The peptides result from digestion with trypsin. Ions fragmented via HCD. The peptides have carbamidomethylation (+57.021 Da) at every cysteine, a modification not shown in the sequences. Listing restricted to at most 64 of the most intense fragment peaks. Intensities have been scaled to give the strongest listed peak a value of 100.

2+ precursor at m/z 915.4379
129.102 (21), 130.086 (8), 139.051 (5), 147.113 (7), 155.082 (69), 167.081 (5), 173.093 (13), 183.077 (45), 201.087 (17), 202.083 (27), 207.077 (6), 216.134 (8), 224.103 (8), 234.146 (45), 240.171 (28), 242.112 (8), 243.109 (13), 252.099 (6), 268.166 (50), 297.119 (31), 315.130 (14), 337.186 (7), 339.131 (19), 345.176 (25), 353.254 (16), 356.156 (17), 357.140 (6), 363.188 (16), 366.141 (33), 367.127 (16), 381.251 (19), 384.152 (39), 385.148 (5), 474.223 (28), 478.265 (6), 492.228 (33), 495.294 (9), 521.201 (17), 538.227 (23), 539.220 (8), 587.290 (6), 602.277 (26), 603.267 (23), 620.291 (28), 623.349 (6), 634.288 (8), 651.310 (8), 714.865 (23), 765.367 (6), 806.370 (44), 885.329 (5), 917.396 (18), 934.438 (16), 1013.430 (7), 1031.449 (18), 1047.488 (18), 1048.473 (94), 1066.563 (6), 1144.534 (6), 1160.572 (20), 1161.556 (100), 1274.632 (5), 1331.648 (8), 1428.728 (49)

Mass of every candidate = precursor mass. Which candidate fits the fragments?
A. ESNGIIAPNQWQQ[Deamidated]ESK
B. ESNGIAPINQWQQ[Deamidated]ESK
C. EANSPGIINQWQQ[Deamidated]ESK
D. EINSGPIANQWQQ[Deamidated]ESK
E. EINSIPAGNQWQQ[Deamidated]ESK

(C)

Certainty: 98%
Annotated peaks:
129.102	y1-H2O+
130.086	y1-NH3+
147.113	y1+
155.082	int. PG
173.093	a2+
183.077	b2-H2O+
201.087	b2+
202.083	int. NS
216.134	y2-H2O+
224.103	int. SPG-H2O
234.146	y2+
242.112	int. SPG
243.109	int. NQ
268.166	int. PGI
297.119	b3-H2O+
315.130	b3+
345.176	y3-H2O+
356.156	int. NSPG
363.188	y3+
381.251	int. PGII
384.152	b4-H2O+
474.223	y4-H2O+
492.228	y4+
495.294	int. PGIIN
538.227	b6-H2O+
539.220	b6-NH3+
602.277	y5-H2O+
603.267	y5-NH3+
620.291	y5+
623.349	int. PGIINQ
651.310	b7-H2O+
714.865	y12++
806.370	y6+
917.396	y7-NH3+
934.438	y7+
1031.449	y8-NH3+
1048.473	y8+
1144.534	y9-NH3+
1161.556	y9+
1274.632	y10+
1331.648	y11+
1428.728	y12+